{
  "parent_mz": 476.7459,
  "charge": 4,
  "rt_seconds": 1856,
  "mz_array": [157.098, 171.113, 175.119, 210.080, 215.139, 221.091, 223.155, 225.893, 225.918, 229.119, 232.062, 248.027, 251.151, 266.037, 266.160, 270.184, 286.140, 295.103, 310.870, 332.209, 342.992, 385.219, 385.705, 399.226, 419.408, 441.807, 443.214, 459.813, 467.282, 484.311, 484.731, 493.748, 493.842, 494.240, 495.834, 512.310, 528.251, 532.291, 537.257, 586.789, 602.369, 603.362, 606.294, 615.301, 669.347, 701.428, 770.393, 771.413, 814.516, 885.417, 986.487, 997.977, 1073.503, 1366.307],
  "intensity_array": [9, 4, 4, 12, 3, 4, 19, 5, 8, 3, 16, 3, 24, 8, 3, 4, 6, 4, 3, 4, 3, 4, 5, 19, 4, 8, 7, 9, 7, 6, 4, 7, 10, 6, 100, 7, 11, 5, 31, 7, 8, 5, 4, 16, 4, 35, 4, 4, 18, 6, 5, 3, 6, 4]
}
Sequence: LGVEIYGVSTDTHFTHK
Match probability: 99%
Alternative assignments: none
Elemental formula: C86H130N22O27
Calculated mass: 1902.9476 Da
Error: +3.6 ppm
Intensity explained: 33%
Backbone bonds with an ion: 13 of 16
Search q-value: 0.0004
Assigned peaks: 171.11: b2, 266.16: y2-H2O, 270.18: b3, 286.14: internal-GVE, 385.22: y3, 385.71: y6++, 399.23: b4, 443.21: y7++, 484.31: a5, 484.73: y8-H2O++, 493.75: y8++, 512.31: b5, 528.25: y9-H2O++, 532.29: y4, 537.26: y9++, 586.79: y10++, 606.29: y11-H2O++, 615.30: y11++, 669.35: y5, 770.39: y6, 885.42: y7, 986.49: y8, 1073.50: y9

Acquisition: The study profiles lysine acetylation across the proteome of the Acinetobacter baumannii phage vB_AbaM_DLP3. It compares purified phage particles with phage-infected host cells sampled 15 minutes after infection, and tests several protein solubilisation methods (urea, RapiGest, deoxycholate) to improve coverage. Proteins were digested with trypsin. How were the spectra acquired? On Q Exactive HF, using HCD.